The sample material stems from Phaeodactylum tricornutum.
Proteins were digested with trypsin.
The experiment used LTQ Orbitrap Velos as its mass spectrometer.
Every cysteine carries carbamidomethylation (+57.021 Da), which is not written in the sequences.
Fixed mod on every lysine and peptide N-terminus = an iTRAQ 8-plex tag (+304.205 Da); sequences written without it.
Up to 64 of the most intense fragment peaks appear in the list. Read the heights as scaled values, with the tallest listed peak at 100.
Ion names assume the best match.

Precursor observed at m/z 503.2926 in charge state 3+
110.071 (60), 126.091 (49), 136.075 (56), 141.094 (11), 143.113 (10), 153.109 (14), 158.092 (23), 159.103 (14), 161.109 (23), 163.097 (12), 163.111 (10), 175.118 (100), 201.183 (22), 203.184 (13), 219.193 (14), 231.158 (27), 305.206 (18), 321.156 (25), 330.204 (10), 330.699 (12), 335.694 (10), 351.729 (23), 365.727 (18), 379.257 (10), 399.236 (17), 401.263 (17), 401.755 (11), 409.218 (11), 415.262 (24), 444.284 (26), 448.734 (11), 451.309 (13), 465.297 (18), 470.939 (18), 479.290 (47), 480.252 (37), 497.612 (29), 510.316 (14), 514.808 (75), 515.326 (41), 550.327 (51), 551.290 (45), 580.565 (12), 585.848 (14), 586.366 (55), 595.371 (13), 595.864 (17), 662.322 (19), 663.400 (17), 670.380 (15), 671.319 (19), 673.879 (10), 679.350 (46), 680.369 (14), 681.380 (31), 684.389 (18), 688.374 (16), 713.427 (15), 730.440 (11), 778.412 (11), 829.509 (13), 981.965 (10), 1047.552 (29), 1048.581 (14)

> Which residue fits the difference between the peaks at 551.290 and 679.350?
The residue mass of glutamine (Q) is 128.059, which matches the gap of 128.060.

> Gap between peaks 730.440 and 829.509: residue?
The spacing of 99.069 matches valine (V), whose residue mass is 99.068.

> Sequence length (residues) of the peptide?
The peptide has 11 residues.

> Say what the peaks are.
m/z 136.075: imm. Y
m/z 158.092: y_1-NH3
m/z 175.118: y_1
m/z 231.158: b_1^2
m/z 321.156: y_2-NH3
m/z 330.204: b_3^2
m/z 365.727: b_4^2
m/z 409.218: y_3
m/z 415.262: b_5^2
m/z 479.290: b_6^2
m/z 480.252: y_4
m/z 497.612: precursor-NH3^3
m/z 514.808: b_7^2
m/z 550.327: b_8^2
m/z 551.290: y_5
m/z 585.848: b_9^2
m/z 662.322: y_6-NH3
m/z 679.350: y_6
m/z 713.427: b_4-NH3
m/z 730.440: b_4
m/z 778.412: y_7
m/z 829.509: b_5
m/z 1047.552: y_10

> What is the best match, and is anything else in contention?
1. RPTAVQAAAYR (confident)

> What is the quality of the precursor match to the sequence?
Calculated m/z: 503.2931; error: -0.9 ppm.

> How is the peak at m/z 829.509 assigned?
m/z 829.509 is assigned as b_5, that is, the first 5 residues (RPTAV), charge 1+.